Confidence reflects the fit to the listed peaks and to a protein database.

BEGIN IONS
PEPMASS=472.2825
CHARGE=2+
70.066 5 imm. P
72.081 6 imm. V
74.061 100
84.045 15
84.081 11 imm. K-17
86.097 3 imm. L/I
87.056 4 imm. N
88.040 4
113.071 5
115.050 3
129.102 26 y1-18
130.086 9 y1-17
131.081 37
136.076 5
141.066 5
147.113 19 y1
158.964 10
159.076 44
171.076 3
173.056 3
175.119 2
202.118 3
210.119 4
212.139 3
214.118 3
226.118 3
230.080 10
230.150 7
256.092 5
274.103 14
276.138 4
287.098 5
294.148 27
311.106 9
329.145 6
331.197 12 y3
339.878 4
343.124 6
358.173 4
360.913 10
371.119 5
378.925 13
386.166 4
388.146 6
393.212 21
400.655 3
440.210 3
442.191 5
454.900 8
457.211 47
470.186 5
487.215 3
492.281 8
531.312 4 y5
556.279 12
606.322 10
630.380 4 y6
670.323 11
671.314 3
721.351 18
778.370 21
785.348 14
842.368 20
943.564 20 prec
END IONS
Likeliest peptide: ANKVSIPSK
Confidence: fairly confident
Calculated monoisotopic mass: 942.5498 Da
Precursor error: +0.7 ppm
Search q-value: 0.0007
Taxon: Nitrososphaera viennensis
Precursor neutral mass: 942.550 Da
Order not shown by the fragments: A1-K3, S5-I6, P7-S8

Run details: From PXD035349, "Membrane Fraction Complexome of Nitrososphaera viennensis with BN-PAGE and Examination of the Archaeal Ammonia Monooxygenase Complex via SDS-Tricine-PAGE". The biological material was derived from Nitrososphaera viennensis EN76. Recorded for this sample: strain: EN76; material: membrane fraction; medium: freshwater medium with ammonium chloride and pyruvate; setting: continuous bioreactor culture; extract: n-dodecyl-beta-D-maltoside solubilised membrane proteins, gel bands. enzyme=trypsin. Data acquired on Q Exactive HF. Fragments with a clear isotope pattern were recalculated as singly charged ions.